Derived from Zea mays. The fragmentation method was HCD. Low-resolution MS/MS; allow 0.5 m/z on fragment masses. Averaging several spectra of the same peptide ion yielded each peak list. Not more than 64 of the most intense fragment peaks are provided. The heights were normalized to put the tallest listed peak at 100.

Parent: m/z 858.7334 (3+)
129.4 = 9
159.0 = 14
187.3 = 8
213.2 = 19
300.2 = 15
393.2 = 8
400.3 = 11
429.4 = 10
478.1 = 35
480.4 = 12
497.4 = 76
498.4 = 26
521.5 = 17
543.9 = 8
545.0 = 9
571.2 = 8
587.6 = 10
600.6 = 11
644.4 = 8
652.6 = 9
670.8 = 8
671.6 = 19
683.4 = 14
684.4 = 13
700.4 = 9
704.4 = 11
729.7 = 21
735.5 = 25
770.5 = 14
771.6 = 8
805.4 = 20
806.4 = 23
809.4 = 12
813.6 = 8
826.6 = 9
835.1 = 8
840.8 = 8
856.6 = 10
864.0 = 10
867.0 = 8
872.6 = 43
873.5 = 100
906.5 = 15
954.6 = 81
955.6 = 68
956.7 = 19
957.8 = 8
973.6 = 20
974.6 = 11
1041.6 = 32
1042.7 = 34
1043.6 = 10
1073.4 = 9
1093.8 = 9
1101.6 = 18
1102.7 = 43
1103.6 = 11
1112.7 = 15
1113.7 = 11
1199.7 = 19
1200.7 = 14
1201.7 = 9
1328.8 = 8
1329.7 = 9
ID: ASPDPGHTPAQ[Deamidated]GEESASPSSWPPRK (confidence 99%)
PTMs: deamidation on Q11
Calculated monoisotopic mass: 2573.1783 Da
Share of listed intensity explained: 43%
Cleavages seen: 14 of 24
Matched peaks:
129.4 = 9 "none"
159.0 = 14 "none"
187.3 = 8 "none"
213.2 = 19 "none"
300.2 = 15 "none"
393.2 = 8 "none"
400.3 = 11 "y3"
429.4 = 10 "y7^2"
478.1 = 35 "y8^2"
480.4 = 12 "none"
497.4 = 76 "y4"
498.4 = 26 "y4 13C"
521.5 = 17 "y9^2"
543.9 = 8 "none"
545.0 = 9 "none"
571.2 = 8 "none"
587.6 = 10 "none"
600.6 = 11 "y11^2"
644.4 = 8 "b7-H2O"
652.6 = 9 "none"
670.8 = 8 "none"
671.6 = 19 "none"
683.4 = 14 "y5"
684.4 = 13 "none"
700.4 = 9 "none"
704.4 = 11 "none"
729.7 = 21 "none"
735.5 = 25 "none"
770.5 = 14 "y6"
771.6 = 8 "y6 13C"
805.4 = 20 "none"
806.4 = 23 "y23^3"
809.4 = 12 "none"
813.6 = 8 "y15-H2O^2"
826.6 = 9 "none"
835.1 = 8 "y24^3"
840.8 = 8 "none"
856.6 = 10 "none"
864.0 = 10 "none"
867.0 = 8 "none"
872.6 = 43 "none"
873.5 = 100 "none"
906.5 = 15 "y17^2"
954.6 = 81 "y8"
955.6 = 68 "none"
956.7 = 19 "none"
957.8 = 8 "none"
973.6 = 20 "none"
974.6 = 11 "none"
1041.6 = 32 "y9"
1042.7 = 34 "none"
1043.6 = 10 "none"
1073.4 = 9 "none"
1093.8 = 9 "y21-H2O^2"
1101.6 = 18 "none"
1102.7 = 43 "y21^2"
1103.6 = 11 "none"
1112.7 = 15 "y10"
1113.7 = 11 "y10 13C"
1199.7 = 19 "y11"
1200.7 = 14 "y11 13C"
1201.7 = 9 "none"
1328.8 = 8 "y12"
1329.7 = 9 "none"